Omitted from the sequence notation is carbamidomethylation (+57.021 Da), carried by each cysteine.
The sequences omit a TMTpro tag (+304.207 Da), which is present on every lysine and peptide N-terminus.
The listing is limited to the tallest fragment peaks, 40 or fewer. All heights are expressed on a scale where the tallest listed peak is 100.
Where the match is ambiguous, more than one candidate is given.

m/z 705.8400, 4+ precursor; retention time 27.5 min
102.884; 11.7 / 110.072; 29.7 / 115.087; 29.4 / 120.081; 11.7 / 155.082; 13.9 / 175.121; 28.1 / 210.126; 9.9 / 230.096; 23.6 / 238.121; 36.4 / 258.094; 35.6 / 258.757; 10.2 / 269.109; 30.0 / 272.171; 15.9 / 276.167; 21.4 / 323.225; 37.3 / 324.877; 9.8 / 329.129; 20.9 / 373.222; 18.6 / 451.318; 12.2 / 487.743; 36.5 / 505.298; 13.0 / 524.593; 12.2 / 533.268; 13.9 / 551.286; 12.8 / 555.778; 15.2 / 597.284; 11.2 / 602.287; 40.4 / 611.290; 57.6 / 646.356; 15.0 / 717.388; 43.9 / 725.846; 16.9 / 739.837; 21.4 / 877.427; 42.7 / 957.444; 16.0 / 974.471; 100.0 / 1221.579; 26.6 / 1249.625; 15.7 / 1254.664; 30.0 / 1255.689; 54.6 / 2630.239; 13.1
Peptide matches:
#1 MHSSVCSQPCPGTLPCALQETR | 0.90
Modifications: only the fixed ones; Calculated monoisotopic mass: 2819.3148 Da; Precursor mass error: +5.7 ppm; Matched intensity: 58%; Backbone bonds with an ion: 9 of 21; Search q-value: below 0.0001; Protein: Actin-binding LIM protein 2 (Ablim2, E9Q4K0); Location: 275-296; Organism: Mus musculus; Order not fixed by the main ion series: M1-Q8, P9-C10, P11-L14, Q19-E20
Explained peaks:
102.884; 11.7 unknown / 110.072; 29.7 imm(H) / 115.087; 29.4 unknown / 120.081; 11.7 unknown / 155.082; 13.9 internal-PG / 175.121; 28.1 y1 / 210.126; 9.9 unknown / 230.096; 23.6 internal-PC-CO / 238.121; 36.4 unknown / 258.094; 35.6 internal-PC / 258.757; 10.2 unknown / 269.109; 30.0 unknown / 272.171; 15.9 unknown / 276.167; 21.4 y2 / 323.225; 37.3 unknown / 324.877; 9.8 unknown / 329.129; 20.9 internal-PCA / 373.222; 18.6 unknown / 451.318; 12.2 unknown / 487.743; 36.5 y8++ / 505.298; 13.0 unknown / 524.593; 12.2 unknown / 533.268; 13.9 y4 / 551.286; 12.8 unknown / 555.778; 15.2 unknown / 597.284; 11.2 unknown / 602.287; 40.4 b8-H2O++ / 611.290; 57.6 b8++ / 646.356; 15.0 y5 / 717.388; 43.9 y6 / 725.846; 16.9 unknown / 739.837; 21.4 b10++ / 877.427; 42.7 y7 / 957.444; 16.0 y8-NH3 / 974.471; 100.0 y8 / 1221.579; 26.6 b8 / 1249.625; 15.7 unknown / 1254.664; 30.0 unknown / 1255.689; 54.6 unknown / 2630.239; 13.1 unknown

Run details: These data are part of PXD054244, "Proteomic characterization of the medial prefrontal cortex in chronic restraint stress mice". The analysed material came from Mus musculus. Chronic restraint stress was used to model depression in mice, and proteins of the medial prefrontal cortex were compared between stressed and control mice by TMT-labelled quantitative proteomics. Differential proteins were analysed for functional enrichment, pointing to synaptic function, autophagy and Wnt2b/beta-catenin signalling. The sample: material: medial prefrontal cortex. enzyme=trypsin. Spectrometer: Orbitrap Fusion Lumos.